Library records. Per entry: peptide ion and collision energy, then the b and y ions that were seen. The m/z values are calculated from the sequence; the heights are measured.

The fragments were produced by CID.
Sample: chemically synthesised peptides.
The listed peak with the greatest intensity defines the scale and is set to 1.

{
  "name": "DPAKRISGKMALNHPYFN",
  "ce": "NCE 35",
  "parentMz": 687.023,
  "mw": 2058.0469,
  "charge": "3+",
  "msms": {"213.087": [0.009, "b2"], "280.129": [0.139, "y2"], "284.124": [0.023, "b3"], "339.156": [0.011, "y5(2+)"], "341.206": [0.028, "b6(2+)"], "396.177": [0.009, "y6(2+)"], "412.219": [0.033, "b4"], "413.233": [0.023, "b8(2+)"], "443.193": [0.036, "y3"], "477.280": [0.153, "b9(2+)"], "488.238": [0.022, "y8(2+)"], "540.245": [0.490, "y4"], "542.800": [0.057, "b10(2+)"], "568.320": [0.032, "b5"], "578.319": [0.193, "b11(2+)"], "634.861": [0.399, "b12(2+)"], "646.316": [0.055, "y11(2+)"], "677.304": [0.155, "y5"], "681.404": [0.008, "b6"], "691.882": [0.032, "b13(2+)"], "746.374": [0.096, "y13(2+)"], "760.412": [1.000, "b14(2+)"], "768.436": [0.037, "b7"], "791.347": [0.129, "y6"], "808.938": [0.057, "b15(2+)"], "824.425": [0.103, "y14(2+)"], "825.458": [0.081, "b8"], "888.472": [0.080, "y15(2+)"], "890.470": [0.504, "b16(2+)"], "904.431": [0.108, "y7"], "923.991": [0.191, "y16(2+)"], "953.553": [0.040, "b9"], "964.004": [0.234, "b17(2+)"], "972.517": [0.024, "y17(2+)"], "975.468": [0.101, "y8"], "1084.593": [0.005, "b10"], "1106.509": [0.081, "y9"], "1155.630": [0.004, "b11"], "1234.604": [0.001, "y10"], "1268.714": [0.002, "b12"], "1291.625": [0.002, "y11"], "1378.657": [0.001, "y12"], "1382.757": [0.004, "b13"], "1491.741": [0.001, "y13"]}
}

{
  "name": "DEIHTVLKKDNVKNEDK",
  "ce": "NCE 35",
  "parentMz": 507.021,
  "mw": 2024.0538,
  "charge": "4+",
  "msms": {"147.113": [0.020, "y1"], "196.095": [0.001, "y3(2+)"], "211.778": [0.001, "y5(3+)"], "244.801": [0.371, "y6(3+)"], "245.077": [0.371, "b2"], "248.114": [0.001, "b4(2+)"], "253.116": [0.005, "y4(2+)"], "262.140": [0.322, "y2"], "282.815": [0.001, "y7(3+)"], "317.164": [0.017, "y5(2+)"], "321.158": [0.002, "y8(3+)"], "348.172": [0.004, "b6(2+)"], "358.161": [0.054, "b3"], "363.856": [0.014, "y9(3+)"], "366.698": [0.013, "y6(2+)"], "391.182": [0.014, "y3"], "406.554": [0.044, "y10(3+)"], "423.719": [0.146, "y7(2+)"], "444.249": [0.095, "y11(3+)"], "464.921": [0.048, "b12(3+)"], "468.761": [0.034, "b8(2+)"], "477.272": [0.059, "y12(3+)"], "481.233": [0.182, "y8(2+)"], "495.220": [0.099, "b4"], "505.225": [0.001, "y4"], "507.619": [0.003, "b13(3+)"], "510.954": [0.040, "y13(3+)"], "532.809": [0.034, "b9(2+)"], "545.280": [0.270, "y9(2+)"], "545.634": [0.270, "b14(3+)"], "588.648": [1.000, "b15(3+)"], "590.322": [0.117, "b10(2+)"], "594.335": [0.821, "y15(3+)"], "609.328": [0.152, "y10(2+)"], "633.320": [0.400, "y5"], "647.344": [0.028, "b11(2+)"], "665.870": [0.160, "y11(2+)"], "695.336": [0.071, "b6"], "696.878": [0.080, "b12(2+)"], "715.404": [0.077, "y12(2+)"], "732.389": [0.012, "y6"], "760.925": [0.119, "b13(2+)"], "765.928": [0.318, "y13(2+)"], "808.420": [0.060, "b7"], "817.947": [0.084, "b14(2+)"], "834.457": [0.010, "y14(2+)"], "846.432": [0.021, "y7"], "882.468": [0.007, "b15(2+)"], "936.515": [0.009, "b8"], "955.521": [0.001, "y16(2+)"], "961.458": [0.023, "y8"], "1064.610": [0.001, "b9"], "1089.553": [0.009, "y9"], "1179.637": [0.001, "b10"], "1217.648": [0.001, "y10"], "1330.733": [0.001, "y11"], "1392.748": [0.001, "b12"]}
}

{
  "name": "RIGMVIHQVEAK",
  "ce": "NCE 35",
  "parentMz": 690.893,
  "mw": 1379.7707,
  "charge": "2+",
  "msms": {"218.150": [0.066, "y2"], "270.192": [0.042, "b2"], "327.214": [0.061, "b3"], "347.193": [0.077, "y3"], "356.193": [0.026, "y6(2+)"], "404.237": [0.072, "b7(2+)"], "412.735": [0.091, "y7(2+)"], "446.261": [0.147, "y4"], "458.254": [0.051, "b4"], "462.269": [0.019, "y8(2+)"], "468.266": [0.521, "b8(2+)"], "517.800": [0.217, "b9(2+)"], "556.300": [0.089, "y10(2+)"], "557.323": [0.197, "b5"], "574.320": [0.113, "y5"], "582.321": [1.000, "b10(2+)"], "612.842": [0.114, "y11(2+)"], "617.840": [0.772, "b11(2+)"], "670.407": [0.358, "b6"], "711.378": [0.124, "y6"], "807.466": [0.353, "b7"], "824.462": [0.103, "y7"], "923.531": [0.027, "y8"], "935.524": [0.192, "b8"], "1034.593": [0.192, "b9"], "1054.571": [0.003, "y9"], "1111.593": [0.027, "y10"], "1163.635": [0.255, "b10"], "1224.677": [0.022, "y11"], "1234.672": [0.083, "b11"]}
}

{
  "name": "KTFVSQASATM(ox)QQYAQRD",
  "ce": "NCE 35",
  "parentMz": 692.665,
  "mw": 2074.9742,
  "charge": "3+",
  "msms": {"230.150": [0.002, "b2"], "245.124": [0.008, "y4(2+)"], "282.163": [0.007, "b5(2+)"], "290.146": [0.177, "y2"], "346.192": [0.003, "b6(2+)"], "377.218": [0.016, "b3"], "381.711": [0.056, "b7(2+)"], "418.204": [0.233, "y3"], "425.227": [0.029, "b8(2+)"], "460.745": [0.038, "b9(2+)"], "476.287": [0.095, "b4"], "489.242": [0.366, "y4"], "511.269": [0.068, "b10(2+)"], "528.232": [0.065, "y8(2+)"], "563.319": [0.055, "b5"], "578.756": [0.065, "y9(2+)"], "584.787": [0.105, "b11(2+)"], "614.275": [0.062, "y10(2+)"], "648.816": [1.000, "b12(2+)"], "652.305": [0.446, "y5"], "657.791": [0.070, "y11(2+)"], "712.846": [0.354, "b13(2+)"], "757.339": [0.021, "y13(2+)"], "762.414": [0.075, "b7"], "780.363": [0.151, "y6"], "794.377": [0.284, "b14(2+)"], "800.855": [0.115, "y14(2+)"], "829.896": [0.146, "b15(2+)"], "849.446": [0.059, "b8"], "850.389": [0.051, "y15(2+)"], "893.925": [0.369, "b16(2+)"], "908.422": [0.145, "y7"], "920.484": [0.067, "b9"], "923.923": [0.027, "y16(2+)"], "971.976": [0.018, "b17(2+)"], "974.447": [0.104, "y17(2+)"], "1021.531": [0.094, "b10"], "1055.458": [0.055, "y8"], "1156.505": [0.023, "y9"], "1168.567": [0.048, "b11"], "1227.542": [0.004, "y10"], "1296.625": [0.020, "b12"], "1314.574": [0.002, "y11"]}
}